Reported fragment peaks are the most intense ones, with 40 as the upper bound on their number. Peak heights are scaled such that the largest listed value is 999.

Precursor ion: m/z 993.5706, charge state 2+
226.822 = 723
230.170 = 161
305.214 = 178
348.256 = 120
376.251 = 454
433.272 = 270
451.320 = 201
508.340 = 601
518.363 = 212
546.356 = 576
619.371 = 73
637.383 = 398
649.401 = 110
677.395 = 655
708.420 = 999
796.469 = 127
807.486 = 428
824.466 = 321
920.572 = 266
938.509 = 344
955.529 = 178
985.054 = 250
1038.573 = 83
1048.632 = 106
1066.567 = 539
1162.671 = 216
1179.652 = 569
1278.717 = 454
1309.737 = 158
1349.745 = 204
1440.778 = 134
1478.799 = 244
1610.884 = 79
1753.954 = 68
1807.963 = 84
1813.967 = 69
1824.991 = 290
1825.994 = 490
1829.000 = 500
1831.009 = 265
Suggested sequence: (tmtpro)-AGLMFNQLVAEGK(tmtpro) 0.99
Mass error: +0.1 ppm
Bonds covered: 12 of 12
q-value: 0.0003
Neutral mass: 1985.127 Da
Residues whose order the peaks leave open: none
Interpreted peaks: y4 = 708.420, b4 = 677.395, y2 = 508.340, b3 = 546.356, b8 = 1179.652, b7 = 1066.567, b1 = 376.251, b9 = 1278.717, y5 = 807.486, y3 = 637.383, b6 = 938.509, b5 = 824.466, b2 = 433.272, y6 = 920.572, precursor-NH3^2 = 985.054, b11 = 1478.799, y8 = 1162.671, a3 = 518.363, b10 = 1349.745, y1 = 451.320, whole tag = 305.214, y9 = 1309.737, y10 = 1440.778, a5 = 796.469, a1 = 348.256, a4 = 649.401, y7 = 1048.632, a7 = 1038.573, y12 = 1610.884, y3-H2O = 619.371

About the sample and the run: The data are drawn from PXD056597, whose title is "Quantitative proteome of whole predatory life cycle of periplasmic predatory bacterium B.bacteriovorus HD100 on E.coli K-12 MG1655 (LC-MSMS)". The sample analysed here came from Bdellovibrio bacteriovorus HD100. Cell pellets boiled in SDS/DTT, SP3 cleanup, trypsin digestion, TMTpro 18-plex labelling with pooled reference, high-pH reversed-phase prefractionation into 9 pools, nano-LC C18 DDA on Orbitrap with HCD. The digest was prepared with trypsin. Measured on Orbitrap Fusion Lumos.